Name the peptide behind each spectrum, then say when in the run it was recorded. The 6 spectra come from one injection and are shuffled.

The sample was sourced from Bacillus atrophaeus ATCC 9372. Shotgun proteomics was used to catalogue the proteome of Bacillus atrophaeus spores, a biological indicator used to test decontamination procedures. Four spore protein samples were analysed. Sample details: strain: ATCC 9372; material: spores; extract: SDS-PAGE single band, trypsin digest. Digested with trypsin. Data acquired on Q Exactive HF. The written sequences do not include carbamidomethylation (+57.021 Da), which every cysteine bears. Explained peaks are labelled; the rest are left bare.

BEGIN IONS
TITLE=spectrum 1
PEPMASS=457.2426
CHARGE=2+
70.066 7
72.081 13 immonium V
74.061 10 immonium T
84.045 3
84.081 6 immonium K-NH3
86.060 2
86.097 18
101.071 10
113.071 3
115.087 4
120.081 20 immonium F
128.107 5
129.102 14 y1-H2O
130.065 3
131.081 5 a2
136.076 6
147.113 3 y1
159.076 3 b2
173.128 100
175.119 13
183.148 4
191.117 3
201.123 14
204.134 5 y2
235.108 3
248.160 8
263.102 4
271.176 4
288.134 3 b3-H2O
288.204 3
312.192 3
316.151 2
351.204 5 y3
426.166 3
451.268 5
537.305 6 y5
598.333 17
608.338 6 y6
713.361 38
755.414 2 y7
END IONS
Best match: GTFASVFGK
ID confidence: 0.95
Probably mixed in: TVDFYLR/2 at m/z 457.24, with y1 175.119, b2 201.123, y2 288.204, b3 316.151, y3 451.268, y4 598.333, y5 713.361
Eluted at 77.9 min

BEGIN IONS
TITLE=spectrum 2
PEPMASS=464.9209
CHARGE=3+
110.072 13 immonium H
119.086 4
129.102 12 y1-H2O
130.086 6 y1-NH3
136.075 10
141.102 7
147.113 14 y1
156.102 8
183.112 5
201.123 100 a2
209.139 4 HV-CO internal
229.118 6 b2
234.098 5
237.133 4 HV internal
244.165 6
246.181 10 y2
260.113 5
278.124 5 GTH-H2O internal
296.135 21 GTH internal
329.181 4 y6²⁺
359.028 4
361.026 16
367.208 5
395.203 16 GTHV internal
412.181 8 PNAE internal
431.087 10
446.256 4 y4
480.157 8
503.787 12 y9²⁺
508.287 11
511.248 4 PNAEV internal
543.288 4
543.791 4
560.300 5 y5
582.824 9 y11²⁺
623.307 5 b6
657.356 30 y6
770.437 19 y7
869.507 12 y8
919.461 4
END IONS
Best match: DIGTHVLPNAEVK
ID confidence: 0.99
Eluted at 62.1 min

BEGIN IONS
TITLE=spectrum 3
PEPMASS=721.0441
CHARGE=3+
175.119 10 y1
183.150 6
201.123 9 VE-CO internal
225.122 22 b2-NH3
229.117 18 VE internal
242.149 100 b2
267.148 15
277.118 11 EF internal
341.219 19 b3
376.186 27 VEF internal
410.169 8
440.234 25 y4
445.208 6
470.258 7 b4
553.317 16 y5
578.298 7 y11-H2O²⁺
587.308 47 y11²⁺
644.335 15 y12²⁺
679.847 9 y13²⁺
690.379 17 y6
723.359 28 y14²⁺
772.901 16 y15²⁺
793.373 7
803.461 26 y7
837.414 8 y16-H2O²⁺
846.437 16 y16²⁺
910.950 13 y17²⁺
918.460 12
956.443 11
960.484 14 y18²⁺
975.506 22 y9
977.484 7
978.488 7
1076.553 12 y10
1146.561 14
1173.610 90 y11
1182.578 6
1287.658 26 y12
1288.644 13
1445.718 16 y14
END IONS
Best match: IQVEFVSANPTGDLHLGHAR
ID confidence: 0.99
Eluted at 83.6 min

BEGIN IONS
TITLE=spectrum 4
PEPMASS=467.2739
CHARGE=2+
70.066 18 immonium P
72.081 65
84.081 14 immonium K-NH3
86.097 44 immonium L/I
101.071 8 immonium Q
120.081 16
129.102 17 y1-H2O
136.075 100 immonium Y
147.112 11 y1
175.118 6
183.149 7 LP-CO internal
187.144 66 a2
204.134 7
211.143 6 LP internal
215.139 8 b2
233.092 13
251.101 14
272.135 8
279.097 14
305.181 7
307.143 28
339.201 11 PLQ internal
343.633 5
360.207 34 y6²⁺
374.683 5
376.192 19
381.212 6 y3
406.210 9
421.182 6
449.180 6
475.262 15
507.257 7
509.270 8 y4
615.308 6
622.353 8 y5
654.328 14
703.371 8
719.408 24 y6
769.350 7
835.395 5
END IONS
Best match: TLPLQYAK
ID confidence: 0.99
Probably mixed in: YDFTVCK/2 at m/z 466.71, with b2 279.097, y2 307.143, y3 406.210, y4 507.257, y5 654.328, y6 769.350
Eluted at 59.7 min

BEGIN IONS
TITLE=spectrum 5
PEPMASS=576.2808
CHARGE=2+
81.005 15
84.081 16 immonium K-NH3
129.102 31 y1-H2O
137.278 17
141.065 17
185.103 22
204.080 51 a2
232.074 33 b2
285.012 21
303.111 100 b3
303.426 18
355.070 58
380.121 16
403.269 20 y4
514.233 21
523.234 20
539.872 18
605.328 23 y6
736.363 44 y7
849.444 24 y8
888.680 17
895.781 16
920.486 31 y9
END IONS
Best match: CAALMSDKGAK
ID confidence: 0.99
Eluted at 20.8 min

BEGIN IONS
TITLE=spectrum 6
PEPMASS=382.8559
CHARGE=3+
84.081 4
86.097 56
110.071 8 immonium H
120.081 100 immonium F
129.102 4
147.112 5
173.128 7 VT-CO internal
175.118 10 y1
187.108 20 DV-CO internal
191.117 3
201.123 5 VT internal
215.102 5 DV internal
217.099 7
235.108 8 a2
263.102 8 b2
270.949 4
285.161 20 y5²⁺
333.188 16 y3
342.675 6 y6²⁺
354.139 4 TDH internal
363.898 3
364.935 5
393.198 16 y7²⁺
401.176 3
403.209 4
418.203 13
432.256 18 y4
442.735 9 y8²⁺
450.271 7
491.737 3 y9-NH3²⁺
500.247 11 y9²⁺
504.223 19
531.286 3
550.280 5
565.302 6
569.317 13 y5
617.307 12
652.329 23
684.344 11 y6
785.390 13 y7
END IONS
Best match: FDVTDHVTGR
ID confidence: 0.99
Probably mixed in: TRMDLLNER/3 at m/z 383.20, with y3 418.203, b4 504.223, y4 531.286, b5 617.307
Eluted at 49.1 min